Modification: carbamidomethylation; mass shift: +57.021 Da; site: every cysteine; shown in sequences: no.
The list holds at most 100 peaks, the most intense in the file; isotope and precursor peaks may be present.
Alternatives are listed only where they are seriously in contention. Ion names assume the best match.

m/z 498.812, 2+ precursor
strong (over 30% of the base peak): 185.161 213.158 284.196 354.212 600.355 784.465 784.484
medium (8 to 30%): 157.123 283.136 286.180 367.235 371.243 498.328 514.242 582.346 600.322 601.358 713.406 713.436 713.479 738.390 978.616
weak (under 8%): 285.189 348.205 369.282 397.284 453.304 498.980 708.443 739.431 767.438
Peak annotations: y3 (371.243); y6 (600.355); y7 (713.436); y8 (784.465); b2 (213.158); b3 (284.196); b4 (397.284); y3-NH3 (354.212); y6-H2O (582.346); y8-NH3 (767.438); ALT internal (286.180); y6 isotope (601.358)
Candidates: {"LVALTGAPVR": "good"}
Theoretical neutral mass: 995.6128 Da | Matched intensity: 62% | Measured neutral mass: 995.609 Da | Residues whose order the peaks leave open: L1-V2, T5-A7, P8-R10

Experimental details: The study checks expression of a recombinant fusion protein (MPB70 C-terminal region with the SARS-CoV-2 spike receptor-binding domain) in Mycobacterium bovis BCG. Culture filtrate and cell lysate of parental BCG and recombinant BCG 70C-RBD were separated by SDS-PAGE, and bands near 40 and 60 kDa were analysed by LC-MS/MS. Conditions of this sample: organism: Mycobacterium bovis BCG; medium: Sauton medium; extract: SDS-PAGE gel band, in-gel trypsin digest. For digestion, trypsin was used. These spectra were measured on TripleTOF 5600.